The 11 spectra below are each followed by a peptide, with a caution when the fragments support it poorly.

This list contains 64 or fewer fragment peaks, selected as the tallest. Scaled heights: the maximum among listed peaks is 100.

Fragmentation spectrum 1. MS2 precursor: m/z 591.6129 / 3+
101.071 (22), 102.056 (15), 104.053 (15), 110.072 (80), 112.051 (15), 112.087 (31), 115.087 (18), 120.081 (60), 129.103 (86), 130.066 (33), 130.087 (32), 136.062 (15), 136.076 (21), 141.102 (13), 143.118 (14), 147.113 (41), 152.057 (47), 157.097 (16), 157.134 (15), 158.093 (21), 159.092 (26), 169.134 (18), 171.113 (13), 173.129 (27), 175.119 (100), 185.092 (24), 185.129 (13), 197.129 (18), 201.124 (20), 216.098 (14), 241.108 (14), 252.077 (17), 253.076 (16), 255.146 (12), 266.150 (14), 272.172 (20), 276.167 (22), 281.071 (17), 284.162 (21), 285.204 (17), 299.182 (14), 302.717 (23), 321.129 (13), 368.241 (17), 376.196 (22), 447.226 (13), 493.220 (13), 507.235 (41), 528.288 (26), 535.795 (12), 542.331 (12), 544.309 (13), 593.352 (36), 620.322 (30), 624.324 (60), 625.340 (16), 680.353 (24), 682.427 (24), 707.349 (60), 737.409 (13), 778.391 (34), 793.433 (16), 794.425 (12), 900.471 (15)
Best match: RKTWAGS[Phospho]QASLMNSR
Chance of being right: 0.60
Close rivals: RKT[Phospho]WAGSQASLMNSR, probability 0.40
Organism: Neurospora crassa
Annotated peaks, taking the likeliest candidate: imm Q (101.07), imm M (104.05), imm R-17 (112.09), y1-17 (158.09), imm W (159.09), y1 (175.12), b2 (285.20), b3-18 (368.24), y3 (376.20), y4 (507.24), y5 (620.32), y6 (707.35), y7 (778.39)

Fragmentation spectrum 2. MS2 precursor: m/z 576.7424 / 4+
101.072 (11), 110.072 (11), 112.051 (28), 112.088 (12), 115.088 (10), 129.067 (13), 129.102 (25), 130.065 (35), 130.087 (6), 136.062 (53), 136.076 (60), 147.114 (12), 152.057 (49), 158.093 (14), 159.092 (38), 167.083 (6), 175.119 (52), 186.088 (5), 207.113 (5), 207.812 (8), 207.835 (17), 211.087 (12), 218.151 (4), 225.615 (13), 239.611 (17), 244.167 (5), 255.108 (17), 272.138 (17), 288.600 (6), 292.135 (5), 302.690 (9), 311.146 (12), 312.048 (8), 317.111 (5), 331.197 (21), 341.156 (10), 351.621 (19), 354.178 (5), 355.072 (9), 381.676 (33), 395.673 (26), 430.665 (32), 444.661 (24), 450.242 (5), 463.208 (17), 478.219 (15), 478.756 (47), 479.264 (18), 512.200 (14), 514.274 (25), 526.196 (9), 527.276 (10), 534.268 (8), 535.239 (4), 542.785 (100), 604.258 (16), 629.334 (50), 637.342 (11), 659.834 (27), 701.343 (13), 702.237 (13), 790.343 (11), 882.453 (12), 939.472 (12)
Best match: RDS[Phospho]HGS[Phospho]WYAGAGGGRPSGAAAR
Chance of being right: 0.99
Share of listed intensity explained: 54% | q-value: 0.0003 | Organism: Neurospora crassa
Annotated peaks: int AG-28 (101.07), imm H (110.07), imm R-17 (112.09), int AG (129.07), imm Y (136.08), y1-17 (158.09), imm W (159.09), y1 (175.12), int GAG (186.09), b4-98^2 (239.61), b2-17 (255.11), b2 (272.14), b4^2 (288.60), b5^2 (317.11), b3-98 (341.16), b6-98^2 (351.62), b7-98^2 (444.66), y10^2 (450.24), b4-98 (478.22), y11^2 (478.76), y12^2 (514.27), b8-98^2 (526.20), y13-17^2 (534.27), b5-98 (535.24), y13^2 (542.79), y7 (629.33), y15^2 (659.83), b6-98 (702.24), y10-17 (882.45), y11-17 (939.47)

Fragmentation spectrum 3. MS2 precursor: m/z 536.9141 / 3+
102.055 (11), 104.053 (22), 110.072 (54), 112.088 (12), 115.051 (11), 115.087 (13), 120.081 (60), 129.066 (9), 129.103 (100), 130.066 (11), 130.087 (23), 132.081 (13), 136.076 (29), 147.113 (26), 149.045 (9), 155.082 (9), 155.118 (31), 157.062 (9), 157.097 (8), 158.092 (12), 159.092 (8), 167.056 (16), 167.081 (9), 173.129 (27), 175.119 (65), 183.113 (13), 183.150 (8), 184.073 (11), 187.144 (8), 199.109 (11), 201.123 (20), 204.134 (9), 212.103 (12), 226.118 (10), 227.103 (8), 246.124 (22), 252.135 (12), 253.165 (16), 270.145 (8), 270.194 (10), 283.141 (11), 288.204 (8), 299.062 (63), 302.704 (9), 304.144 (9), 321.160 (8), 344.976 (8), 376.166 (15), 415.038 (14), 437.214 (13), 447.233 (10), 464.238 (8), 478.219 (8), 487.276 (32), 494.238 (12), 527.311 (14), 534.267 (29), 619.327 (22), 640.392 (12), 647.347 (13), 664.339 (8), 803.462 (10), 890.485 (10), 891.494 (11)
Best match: SWHRDS[Phospho]ILSGNTR
Chance of being right: 0.85
Close rivals: S[Phospho]WHRDSILSGNTR, probability 0.15
Share of listed intensity explained: 23% | Organism: Neurospora crassa
Annotated peaks, taking the likeliest candidate: imm H (110.07), imm R-17 (112.09), y1-17 (158.09), imm W (159.09), y1 (175.12), a2 (246.12), b6-98^2 (376.17), y4 (447.23), y5 (534.27), y11-98^2 (619.33), y6 (647.35)

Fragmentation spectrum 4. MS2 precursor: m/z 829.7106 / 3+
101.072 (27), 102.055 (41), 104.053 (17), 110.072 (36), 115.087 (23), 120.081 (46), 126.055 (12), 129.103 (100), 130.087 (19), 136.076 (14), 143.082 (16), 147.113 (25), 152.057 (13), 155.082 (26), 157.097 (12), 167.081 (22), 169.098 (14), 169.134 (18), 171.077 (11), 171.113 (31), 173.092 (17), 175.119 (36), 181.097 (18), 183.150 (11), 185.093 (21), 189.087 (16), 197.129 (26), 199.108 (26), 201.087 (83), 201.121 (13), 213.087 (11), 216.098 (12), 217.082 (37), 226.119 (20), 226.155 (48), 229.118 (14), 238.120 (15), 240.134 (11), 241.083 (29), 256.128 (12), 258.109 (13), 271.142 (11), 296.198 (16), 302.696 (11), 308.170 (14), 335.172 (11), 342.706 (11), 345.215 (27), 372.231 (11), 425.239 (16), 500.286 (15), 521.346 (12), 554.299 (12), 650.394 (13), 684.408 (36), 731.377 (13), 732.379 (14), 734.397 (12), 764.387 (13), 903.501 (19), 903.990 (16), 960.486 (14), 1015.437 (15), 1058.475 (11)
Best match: AAQEGAKDDEMTDADAPKPVVEEA
Chance of being right: 0.60
Annotated peaks: imm Q (101.07), imm E (102.06), imm M (104.05), a2 (115.09), b2 (143.08), y2-18 (201.09), b3 (271.14), b10 (1015.44)

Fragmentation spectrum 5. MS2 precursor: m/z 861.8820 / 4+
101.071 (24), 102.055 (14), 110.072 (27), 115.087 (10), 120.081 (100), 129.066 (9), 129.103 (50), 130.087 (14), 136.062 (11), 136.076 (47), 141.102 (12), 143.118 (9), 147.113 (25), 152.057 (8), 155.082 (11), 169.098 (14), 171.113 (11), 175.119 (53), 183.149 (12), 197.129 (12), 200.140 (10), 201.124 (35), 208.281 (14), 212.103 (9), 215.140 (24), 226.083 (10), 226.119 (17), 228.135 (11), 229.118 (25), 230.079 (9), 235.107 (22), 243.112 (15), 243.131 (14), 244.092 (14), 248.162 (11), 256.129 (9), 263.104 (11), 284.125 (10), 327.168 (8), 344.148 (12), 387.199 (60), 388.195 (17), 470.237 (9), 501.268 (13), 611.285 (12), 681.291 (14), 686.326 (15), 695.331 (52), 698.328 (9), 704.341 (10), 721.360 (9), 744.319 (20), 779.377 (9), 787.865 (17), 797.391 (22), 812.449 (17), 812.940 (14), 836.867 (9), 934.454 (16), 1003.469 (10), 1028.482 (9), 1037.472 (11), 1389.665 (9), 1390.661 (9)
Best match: GGQQNNVENLLDIDFDGGAPASAEHGGGVGT[Phospho]PDR
Chance of being right: 0.90
Share of listed intensity explained: 63% | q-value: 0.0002 | Organism: Neurospora crassa
Annotated peaks: imm Q (101.07), imm E (102.06), imm H (110.07), imm F (120.08), int GA (129.07), int AP-28 (141.10), int AP (169.10), y1 (175.12), int NL-28 (200.14), int VE-28 (201.12), b3-17 (226.08), int GAP (226.12), int NL (228.14), int VE (229.12), int DGG (230.08), int DF-28 (235.11), b3 (243.11), int EN (244.09), int PAS (256.13), int DF (263.10), int APAS (327.17), int DID (344.15), y3 (387.20), y4-98 (470.24), y13-98^2 (611.29), b7-17 (681.29), y15-98^2 (695.33), b7 (698.33), y15^2 (744.32), y18-98^2 (787.87), y9-98 (797.39), y18^2 (836.87), y10-98 (934.45), b10-17 (1037.47), y15-98 (1389.67), y15-98 isotope (1390.66)

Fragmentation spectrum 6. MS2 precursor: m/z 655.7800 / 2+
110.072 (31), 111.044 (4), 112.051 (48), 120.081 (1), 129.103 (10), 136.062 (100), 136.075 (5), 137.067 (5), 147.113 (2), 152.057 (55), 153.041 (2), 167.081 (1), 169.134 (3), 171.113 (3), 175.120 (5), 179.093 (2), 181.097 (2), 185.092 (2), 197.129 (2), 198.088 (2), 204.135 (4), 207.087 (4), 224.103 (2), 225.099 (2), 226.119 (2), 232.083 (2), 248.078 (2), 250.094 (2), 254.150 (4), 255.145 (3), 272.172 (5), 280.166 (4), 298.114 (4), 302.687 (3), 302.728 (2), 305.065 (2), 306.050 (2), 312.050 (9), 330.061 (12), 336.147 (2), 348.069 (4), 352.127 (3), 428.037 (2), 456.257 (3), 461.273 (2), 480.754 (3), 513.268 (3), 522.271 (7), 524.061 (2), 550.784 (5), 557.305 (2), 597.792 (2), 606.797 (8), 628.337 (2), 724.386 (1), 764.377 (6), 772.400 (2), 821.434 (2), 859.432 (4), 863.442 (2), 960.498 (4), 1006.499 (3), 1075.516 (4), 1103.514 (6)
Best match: HS[Phospho]FSGSATPSPR
Chance of being right: 0.99
Share of listed intensity explained: 18% | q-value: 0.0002 | Organism: Neurospora crassa
Annotated peaks: imm H (110.07), imm F (120.08), y1 (175.12), b2-98 (207.09), y2-17 (255.15), y2 (272.17), b2 (305.07), y4 (456.26), y5 (557.31), precursor-98^2 (606.80), y6 (628.34), y8 (772.40), y9 (859.43), y10 (1006.50), y11-98 (1075.52)

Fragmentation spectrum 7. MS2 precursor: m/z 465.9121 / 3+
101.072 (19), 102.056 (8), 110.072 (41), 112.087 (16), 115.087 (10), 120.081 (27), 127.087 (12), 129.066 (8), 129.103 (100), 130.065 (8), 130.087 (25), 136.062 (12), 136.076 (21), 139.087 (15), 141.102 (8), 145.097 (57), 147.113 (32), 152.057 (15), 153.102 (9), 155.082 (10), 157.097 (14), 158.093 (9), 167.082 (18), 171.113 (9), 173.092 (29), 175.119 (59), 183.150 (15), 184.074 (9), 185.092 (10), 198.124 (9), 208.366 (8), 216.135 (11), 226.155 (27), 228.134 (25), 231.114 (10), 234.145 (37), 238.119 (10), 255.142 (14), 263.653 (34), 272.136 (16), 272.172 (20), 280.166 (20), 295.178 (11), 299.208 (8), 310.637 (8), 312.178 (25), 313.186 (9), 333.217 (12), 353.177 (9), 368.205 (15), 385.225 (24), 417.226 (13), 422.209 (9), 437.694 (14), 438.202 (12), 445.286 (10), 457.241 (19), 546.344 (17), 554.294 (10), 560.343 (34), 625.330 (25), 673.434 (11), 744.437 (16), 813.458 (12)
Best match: KSTAS[Phospho]PAIGGLVSK
Chance of being right: 0.75
Close rivals: KS[Phospho]TASPAIGGLVSK, probability 0.15; KST[Phospho]ASPAIGGLVSK, probability 0.05
Organism: Neurospora crassa
Annotated peaks, taking the likeliest candidate: y1-18 (129.10), y1-17 (130.09), y1 (147.11), b2-18 (198.12), b2 (216.14), y2 (234.15), y3 (333.22), b9-18^2 (438.20), b5-98 (457.24), b6-98 (554.29), y6 (560.34), b7-98 (625.33), y7 (673.43)

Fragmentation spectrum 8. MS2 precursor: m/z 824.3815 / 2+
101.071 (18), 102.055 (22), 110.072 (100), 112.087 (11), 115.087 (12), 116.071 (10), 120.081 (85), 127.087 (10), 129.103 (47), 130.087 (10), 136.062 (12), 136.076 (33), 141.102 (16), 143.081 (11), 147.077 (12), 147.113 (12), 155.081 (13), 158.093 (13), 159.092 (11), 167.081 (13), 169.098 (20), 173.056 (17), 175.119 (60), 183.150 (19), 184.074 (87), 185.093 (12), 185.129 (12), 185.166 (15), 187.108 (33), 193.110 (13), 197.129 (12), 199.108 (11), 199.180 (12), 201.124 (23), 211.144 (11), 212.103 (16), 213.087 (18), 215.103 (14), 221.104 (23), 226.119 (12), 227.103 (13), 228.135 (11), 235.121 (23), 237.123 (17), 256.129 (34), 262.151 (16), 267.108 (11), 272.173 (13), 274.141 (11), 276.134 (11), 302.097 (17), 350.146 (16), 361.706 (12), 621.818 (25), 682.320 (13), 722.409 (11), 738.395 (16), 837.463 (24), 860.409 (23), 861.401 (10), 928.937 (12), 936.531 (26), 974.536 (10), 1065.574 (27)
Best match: TYT[Phospho]HEVVTLWYR
Chance of being right: 0.40
Close rivals: T[Phospho]YTHEVVTLWYR, probability 0.40; TY[Phospho]THEVVTLWYR, probability 0.10
Organism: Neurospora crassa
Annotated peaks, taking the likeliest candidate: imm E (102.06), imm H (110.07), imm R-17 (112.09), imm Y (136.08), y1-17 (158.09), imm W (159.09), y1 (175.12), a2 (237.12), y5 (738.40), y6 (837.46), y7 (936.53), y8 (1065.57)

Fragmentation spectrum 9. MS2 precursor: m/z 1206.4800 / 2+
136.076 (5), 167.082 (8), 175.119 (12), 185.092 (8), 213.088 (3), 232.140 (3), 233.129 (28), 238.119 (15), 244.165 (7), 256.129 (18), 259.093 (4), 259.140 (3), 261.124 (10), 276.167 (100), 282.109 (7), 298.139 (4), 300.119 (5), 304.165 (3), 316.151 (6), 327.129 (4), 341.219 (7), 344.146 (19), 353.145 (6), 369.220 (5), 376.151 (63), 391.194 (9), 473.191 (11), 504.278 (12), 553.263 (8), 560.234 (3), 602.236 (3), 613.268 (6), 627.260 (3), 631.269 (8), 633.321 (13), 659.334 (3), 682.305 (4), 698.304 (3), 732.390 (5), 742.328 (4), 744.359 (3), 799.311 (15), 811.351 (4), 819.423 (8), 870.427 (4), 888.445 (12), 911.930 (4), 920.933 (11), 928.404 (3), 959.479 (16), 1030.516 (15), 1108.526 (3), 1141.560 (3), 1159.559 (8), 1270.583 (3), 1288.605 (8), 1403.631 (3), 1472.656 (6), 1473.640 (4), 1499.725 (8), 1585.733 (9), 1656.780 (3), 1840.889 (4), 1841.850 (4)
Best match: PYDPSALS[Phospho]DEEAAS[Phospho]SVELDTR
Chance of being right: 0.95
Share of listed intensity explained: 71% | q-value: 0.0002 | Organism: Neurospora crassa
Annotated peaks: imm Y (136.08), int PS-18 (167.08), y1 (175.12), int PS (185.09), int DP (213.09), a2 (233.13), int PSA-18 (238.12), int PSA (256.13), int EE (259.09), y2-17 (259.14), b2 (261.12), y2 (276.17), int DPS-18 (282.11), int SVE-18 (298.14), int DPS (300.12), int SVE (316.15), b3 (376.15), y3 (391.19), y4 (504.28), b5 (560.23), b6-18 (613.27), b6 (631.27), y5 (633.32), y6 (732.39), b7 (744.36), y7 (819.42), y8-98 (888.45), b9-98 (928.40), y9-98 (959.48), y10-98 (1030.52), y11-98 (1159.56), y12-98 (1288.61), y13-98 (1403.63)

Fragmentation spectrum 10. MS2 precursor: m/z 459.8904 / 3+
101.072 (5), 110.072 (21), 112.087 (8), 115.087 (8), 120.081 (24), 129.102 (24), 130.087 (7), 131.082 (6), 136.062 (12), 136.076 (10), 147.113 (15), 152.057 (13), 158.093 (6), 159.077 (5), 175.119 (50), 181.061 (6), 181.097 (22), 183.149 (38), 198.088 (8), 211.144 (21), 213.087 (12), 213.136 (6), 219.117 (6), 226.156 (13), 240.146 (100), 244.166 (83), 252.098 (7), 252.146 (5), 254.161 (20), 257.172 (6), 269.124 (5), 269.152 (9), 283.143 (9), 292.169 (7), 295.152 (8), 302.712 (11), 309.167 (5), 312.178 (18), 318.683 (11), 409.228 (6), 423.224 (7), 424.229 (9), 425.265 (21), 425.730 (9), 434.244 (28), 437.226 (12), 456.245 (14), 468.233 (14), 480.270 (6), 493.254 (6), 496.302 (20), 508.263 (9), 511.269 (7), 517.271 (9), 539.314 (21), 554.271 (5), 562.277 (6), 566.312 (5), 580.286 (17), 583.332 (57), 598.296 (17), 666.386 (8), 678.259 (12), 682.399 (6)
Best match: RPTS[Phospho]SSVSALHR
Chance of being right: 0.40
Close rivals: RPT[Phospho]SSSVSALHR, probability 0.30; RPTSS[Phospho]SVSALHR, probability 0.20; RPTSSS[Phospho]VSALHR, probability 0.10
Organism: Neurospora crassa
Annotated peaks, taking the likeliest candidate: imm H (110.07), imm R-17 (112.09), y1-17 (158.09), y1 (175.12), y3^2 (213.14), b2 (254.16), y5^2 (292.17), y2-17 (295.15), y2 (312.18), b4-98 (424.23), y3 (425.27), y4 (496.30), y5 (583.33), b6-98 (598.30), b6-18 (678.26), y6 (682.40)

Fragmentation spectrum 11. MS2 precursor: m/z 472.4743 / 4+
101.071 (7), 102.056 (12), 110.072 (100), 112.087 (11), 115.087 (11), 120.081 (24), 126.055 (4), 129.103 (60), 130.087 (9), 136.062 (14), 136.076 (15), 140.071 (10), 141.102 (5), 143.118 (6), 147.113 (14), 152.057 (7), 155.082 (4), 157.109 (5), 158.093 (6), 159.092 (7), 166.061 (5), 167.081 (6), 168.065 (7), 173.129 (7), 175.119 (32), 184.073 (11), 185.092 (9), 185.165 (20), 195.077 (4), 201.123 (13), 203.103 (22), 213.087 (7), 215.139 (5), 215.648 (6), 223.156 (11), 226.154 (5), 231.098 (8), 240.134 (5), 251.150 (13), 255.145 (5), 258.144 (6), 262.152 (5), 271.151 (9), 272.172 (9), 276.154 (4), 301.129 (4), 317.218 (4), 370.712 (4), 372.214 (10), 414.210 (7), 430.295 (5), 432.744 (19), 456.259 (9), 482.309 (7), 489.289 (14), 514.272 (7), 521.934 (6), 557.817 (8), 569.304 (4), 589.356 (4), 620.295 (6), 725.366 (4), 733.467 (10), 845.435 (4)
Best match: TEESDIHIHS[Phospho]IDRVR
Chance of being right: 0.90
Share of listed intensity explained: 36% | Organism: Neurospora crassa
Annotated peaks: imm E (102.06), imm H (110.07), imm R-17 (112.09), y1-18 (157.11), y1-17 (158.09), y1 (175.12), a2 (203.10), b2-18 (213.09), y3^2 (215.65), b2 (231.10), y3 (430.30), y7-98^2 (432.74), y8-98^2 (489.29), y9-98^2 (557.82)

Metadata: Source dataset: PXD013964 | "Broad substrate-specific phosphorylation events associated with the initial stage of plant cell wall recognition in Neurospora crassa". Organism of origin: Neurospora crassa. Protease: trypsin. Acquired on Q Exactive.